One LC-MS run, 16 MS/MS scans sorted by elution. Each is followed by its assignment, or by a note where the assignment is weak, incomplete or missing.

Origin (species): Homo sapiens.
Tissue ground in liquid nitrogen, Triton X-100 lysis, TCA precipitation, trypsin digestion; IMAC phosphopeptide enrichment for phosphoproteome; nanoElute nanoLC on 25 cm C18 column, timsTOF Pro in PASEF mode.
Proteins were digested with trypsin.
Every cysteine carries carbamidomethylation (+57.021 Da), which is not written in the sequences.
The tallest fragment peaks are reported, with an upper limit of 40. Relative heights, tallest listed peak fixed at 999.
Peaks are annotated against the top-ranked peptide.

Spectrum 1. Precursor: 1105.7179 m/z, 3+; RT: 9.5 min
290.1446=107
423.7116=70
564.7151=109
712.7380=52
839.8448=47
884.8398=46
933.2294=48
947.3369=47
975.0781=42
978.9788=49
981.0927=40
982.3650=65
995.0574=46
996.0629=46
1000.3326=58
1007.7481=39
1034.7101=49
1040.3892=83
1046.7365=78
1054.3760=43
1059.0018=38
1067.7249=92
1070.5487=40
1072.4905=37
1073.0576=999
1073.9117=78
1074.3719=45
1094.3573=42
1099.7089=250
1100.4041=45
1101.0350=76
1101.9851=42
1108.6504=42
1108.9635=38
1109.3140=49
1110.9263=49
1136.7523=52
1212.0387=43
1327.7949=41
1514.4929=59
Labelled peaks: no ion series assigned
Candidates, best first: unidentified

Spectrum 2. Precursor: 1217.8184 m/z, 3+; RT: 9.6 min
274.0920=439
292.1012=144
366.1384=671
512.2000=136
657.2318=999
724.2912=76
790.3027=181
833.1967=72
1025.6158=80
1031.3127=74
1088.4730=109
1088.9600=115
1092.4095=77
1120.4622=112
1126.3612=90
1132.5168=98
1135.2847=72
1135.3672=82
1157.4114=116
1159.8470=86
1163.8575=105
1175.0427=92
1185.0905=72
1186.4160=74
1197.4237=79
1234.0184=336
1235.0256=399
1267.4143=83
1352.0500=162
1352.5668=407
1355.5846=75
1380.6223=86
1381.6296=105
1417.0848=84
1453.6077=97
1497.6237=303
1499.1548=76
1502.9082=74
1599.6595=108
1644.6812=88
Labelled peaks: no ion series assigned
Candidates, best first: no reliable match

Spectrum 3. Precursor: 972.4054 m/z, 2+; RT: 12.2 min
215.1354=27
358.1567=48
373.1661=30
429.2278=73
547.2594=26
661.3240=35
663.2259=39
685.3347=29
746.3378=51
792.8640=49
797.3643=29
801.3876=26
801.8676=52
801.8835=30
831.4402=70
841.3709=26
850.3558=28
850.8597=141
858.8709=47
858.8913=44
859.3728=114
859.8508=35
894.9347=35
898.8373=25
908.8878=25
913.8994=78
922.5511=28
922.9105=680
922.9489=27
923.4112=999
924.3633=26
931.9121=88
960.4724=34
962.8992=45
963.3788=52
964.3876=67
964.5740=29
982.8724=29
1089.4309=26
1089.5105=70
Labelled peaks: no ion series assigned
Candidates, best first: no reliable match

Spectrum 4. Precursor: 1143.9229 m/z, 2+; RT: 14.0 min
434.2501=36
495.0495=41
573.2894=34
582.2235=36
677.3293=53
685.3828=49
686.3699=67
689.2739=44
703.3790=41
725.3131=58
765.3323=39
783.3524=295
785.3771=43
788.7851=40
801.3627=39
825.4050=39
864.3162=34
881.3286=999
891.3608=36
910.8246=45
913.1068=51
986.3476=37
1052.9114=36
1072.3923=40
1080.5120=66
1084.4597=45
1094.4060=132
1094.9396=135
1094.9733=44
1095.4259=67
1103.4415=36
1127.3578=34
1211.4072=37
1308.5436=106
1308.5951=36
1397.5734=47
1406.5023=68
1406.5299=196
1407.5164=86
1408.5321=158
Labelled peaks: no ion series assigned
Candidates, best first: no reliable match

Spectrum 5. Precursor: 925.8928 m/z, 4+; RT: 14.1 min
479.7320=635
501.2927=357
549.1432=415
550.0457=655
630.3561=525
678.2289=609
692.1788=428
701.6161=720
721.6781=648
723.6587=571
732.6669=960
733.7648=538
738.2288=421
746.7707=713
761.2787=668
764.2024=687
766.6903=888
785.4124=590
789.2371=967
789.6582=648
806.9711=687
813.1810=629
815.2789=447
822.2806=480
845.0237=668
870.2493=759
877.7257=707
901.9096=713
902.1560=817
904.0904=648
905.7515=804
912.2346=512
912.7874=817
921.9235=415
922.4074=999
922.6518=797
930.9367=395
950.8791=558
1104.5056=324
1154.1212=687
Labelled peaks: no ion series assigned
Candidates, best first: none found

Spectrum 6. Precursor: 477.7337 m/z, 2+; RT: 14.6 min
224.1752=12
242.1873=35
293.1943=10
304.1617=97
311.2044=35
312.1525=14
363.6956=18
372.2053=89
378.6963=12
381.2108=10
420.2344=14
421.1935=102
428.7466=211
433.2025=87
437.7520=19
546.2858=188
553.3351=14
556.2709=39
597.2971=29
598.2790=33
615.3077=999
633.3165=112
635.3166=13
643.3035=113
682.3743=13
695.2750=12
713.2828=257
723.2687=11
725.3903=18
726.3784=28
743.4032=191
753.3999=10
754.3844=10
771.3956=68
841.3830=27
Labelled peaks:
y2 +ER 304.1617
y3 +E 433.2025
y4 +I 546.2858
y5 +S(+79.97) 713.2828
y6 +K 841.3830
y6^2+ 421.1935
b2 +LK 242.1873
y5-98 615.3077
y5-18 695.2750
y6-98 743.4032
y6-98^2+ 372.2053
b2-18 224.1752
b3-98 311.2044
b5-98 553.3351
b6-98 682.3743
precursor-98^2+ 428.7466
Candidates, best first:
* LKS(+79.97)IEER - 90%
* LKS(+79.97)LEER - 10%
Modifications: phosphorylation on S3 | Error: -5.7 ppm | Order taken from the database: E6-R7

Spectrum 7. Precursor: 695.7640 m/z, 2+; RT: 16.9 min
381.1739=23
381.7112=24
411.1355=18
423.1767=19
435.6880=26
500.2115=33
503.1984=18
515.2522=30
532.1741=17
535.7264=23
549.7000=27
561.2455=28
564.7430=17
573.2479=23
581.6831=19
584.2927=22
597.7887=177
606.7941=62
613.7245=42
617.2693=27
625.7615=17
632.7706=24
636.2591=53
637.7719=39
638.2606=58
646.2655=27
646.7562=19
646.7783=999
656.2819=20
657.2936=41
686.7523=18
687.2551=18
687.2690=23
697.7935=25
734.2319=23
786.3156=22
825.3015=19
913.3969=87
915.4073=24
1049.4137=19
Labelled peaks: no ion series assigned
Candidates, best first: unidentified

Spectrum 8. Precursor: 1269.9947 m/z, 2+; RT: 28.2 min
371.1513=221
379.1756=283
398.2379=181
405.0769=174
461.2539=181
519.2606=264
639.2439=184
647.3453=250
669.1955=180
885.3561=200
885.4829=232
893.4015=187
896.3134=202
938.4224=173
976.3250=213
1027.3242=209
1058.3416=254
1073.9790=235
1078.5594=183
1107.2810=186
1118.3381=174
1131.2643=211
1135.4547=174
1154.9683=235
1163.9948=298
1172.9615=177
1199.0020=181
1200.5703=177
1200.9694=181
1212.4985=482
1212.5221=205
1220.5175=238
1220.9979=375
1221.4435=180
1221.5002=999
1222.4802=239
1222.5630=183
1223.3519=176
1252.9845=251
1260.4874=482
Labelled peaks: no ion series assigned
Candidates, best first: unknown

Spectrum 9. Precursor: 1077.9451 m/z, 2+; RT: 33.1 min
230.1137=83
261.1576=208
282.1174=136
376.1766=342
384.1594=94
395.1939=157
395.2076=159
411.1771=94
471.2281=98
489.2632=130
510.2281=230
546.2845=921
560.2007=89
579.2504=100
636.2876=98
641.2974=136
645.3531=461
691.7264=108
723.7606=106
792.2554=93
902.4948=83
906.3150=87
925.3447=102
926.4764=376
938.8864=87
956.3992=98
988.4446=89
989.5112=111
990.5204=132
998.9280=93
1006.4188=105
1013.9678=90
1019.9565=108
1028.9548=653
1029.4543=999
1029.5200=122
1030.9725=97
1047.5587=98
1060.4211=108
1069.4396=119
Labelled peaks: no ion series assigned
Candidates, best first: unidentified

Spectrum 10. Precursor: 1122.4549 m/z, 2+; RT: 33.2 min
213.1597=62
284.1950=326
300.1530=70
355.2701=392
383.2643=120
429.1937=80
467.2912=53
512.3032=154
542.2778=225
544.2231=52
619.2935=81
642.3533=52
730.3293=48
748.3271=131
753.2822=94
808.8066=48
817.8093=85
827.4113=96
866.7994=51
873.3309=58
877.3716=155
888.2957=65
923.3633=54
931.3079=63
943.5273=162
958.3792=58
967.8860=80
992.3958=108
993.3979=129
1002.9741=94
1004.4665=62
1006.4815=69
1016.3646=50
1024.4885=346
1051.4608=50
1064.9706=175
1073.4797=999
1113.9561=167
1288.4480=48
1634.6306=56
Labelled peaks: no ion series assigned
Candidates, best first: unknown

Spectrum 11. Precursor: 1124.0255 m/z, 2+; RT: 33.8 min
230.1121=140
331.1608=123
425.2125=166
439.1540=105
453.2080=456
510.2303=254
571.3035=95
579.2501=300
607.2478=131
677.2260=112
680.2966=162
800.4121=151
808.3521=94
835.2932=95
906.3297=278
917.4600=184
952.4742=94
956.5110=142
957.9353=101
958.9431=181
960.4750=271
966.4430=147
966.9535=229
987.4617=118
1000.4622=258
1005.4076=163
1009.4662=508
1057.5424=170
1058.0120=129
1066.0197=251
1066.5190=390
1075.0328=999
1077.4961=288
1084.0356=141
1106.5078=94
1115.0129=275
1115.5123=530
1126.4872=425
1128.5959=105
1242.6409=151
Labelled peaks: no ion series assigned
Candidates, best first: not identified

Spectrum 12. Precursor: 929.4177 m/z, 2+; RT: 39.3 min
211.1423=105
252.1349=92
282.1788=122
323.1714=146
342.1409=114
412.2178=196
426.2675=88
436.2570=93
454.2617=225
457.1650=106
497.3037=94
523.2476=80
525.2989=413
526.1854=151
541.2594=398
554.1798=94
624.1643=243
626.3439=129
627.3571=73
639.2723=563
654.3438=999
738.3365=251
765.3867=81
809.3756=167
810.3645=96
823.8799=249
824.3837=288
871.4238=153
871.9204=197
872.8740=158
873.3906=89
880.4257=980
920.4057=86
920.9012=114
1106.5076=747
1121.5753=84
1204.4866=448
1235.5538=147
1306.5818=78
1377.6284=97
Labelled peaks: no ion series assigned
Candidates, best first: unidentified

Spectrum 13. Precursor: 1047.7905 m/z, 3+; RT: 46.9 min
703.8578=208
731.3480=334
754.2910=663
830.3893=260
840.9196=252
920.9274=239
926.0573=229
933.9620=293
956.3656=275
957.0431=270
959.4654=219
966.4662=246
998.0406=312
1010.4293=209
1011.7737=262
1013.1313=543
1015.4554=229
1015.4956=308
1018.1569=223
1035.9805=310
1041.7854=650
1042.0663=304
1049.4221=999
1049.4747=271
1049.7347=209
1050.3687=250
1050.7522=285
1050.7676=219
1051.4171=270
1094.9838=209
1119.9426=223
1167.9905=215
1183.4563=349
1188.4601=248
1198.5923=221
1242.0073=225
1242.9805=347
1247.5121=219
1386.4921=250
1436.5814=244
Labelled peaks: no ion series assigned
Candidates, best first: no confident match

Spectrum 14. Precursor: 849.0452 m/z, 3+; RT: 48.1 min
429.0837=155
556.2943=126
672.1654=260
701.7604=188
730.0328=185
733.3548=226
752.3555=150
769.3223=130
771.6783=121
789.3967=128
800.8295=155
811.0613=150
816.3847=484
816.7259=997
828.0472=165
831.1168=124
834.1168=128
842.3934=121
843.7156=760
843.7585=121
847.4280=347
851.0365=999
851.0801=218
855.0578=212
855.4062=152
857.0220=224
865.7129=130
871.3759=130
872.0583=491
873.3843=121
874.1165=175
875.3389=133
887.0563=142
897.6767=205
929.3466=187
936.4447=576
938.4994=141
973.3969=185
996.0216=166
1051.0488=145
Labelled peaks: no ion series assigned
Candidates, best first: no reliable match

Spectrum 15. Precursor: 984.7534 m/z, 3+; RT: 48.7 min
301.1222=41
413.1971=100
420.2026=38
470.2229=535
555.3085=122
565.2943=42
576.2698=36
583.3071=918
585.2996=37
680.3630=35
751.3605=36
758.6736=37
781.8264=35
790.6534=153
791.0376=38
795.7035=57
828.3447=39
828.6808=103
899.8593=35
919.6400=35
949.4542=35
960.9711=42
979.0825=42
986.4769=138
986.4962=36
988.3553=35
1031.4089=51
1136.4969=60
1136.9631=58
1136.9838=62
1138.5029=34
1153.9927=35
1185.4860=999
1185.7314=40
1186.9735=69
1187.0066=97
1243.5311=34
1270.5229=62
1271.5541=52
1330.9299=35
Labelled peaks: no ion series assigned
Candidates, best first: unassigned

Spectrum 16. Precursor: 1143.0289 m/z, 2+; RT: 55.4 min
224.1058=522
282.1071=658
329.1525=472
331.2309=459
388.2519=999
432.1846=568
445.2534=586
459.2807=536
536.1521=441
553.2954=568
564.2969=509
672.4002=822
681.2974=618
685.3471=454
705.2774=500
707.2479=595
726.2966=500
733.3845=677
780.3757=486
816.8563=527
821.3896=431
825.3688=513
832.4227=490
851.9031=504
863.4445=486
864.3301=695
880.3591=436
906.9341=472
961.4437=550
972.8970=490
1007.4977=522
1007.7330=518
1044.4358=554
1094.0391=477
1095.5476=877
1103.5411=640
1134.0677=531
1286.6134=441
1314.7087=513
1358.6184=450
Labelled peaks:
y4 388.2519
y7 +NVA 672.4002
y15-17^2+ 821.3896
precursor-98^2+ 1094.0391
Candidates, best first:
* T(+79.97)IGFQHFESEEDINVAALGK - 35%
* NHFSLFSAENEALDIS(+79.97)VRR - 15%